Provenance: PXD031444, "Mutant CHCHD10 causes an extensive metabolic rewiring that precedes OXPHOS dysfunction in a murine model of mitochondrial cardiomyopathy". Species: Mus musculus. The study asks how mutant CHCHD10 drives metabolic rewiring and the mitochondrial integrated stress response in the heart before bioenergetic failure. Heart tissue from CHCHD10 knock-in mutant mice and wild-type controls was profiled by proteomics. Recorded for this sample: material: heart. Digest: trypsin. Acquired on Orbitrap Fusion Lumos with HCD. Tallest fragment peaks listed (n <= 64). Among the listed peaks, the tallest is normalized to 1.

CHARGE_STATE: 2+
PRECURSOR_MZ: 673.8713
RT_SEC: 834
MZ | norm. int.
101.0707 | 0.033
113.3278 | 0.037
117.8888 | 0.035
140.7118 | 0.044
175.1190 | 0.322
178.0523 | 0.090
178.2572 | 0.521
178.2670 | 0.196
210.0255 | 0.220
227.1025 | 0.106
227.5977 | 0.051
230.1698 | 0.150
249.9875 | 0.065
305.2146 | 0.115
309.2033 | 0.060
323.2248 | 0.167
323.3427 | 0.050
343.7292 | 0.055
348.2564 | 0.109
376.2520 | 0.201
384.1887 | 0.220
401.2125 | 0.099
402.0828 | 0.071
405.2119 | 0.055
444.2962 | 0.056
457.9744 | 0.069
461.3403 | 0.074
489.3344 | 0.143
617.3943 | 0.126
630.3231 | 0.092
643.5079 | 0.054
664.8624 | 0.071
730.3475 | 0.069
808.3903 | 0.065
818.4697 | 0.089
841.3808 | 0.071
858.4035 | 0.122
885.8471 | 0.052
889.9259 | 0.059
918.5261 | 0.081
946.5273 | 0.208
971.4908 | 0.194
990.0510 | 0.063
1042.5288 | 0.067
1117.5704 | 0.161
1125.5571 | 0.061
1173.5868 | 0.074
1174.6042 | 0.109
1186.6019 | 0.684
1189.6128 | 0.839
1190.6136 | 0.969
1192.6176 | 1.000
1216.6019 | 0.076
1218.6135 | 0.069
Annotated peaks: y1 +R 175.1190; y3 +PE 401.2125; y6 +SNQ 730.3475; y7 +Q 858.4035; y8 +I 971.4908; b1 +(+304.21)-A 376.2520; b2 +I 489.3344; b3 +Q 617.3943; b5 +SN 818.4697; b6 +Q 946.5273; y3-17 384.1887; y7-17 841.3808; a1 348.2564; a2 461.3403; precursor-18^2 664.8624; imm(Q) 101.0707; whole tag 305.2146
What it could be: {"(+304.21)-AIQSNQPER": "99%"}
PTMs: a TMTpro tag on the N-terminus
Elemental formula: C50[13C]7H96N16[15N]2O19
Mass error: +0.4 ppm
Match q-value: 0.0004
Source protein: DnaJ homolog subfamily B member 12 (Dnajb12, Q9QYI4)
Observed mass: 1345.728 Da
Order not fixed by the main ion series: S4-N5, P7-E8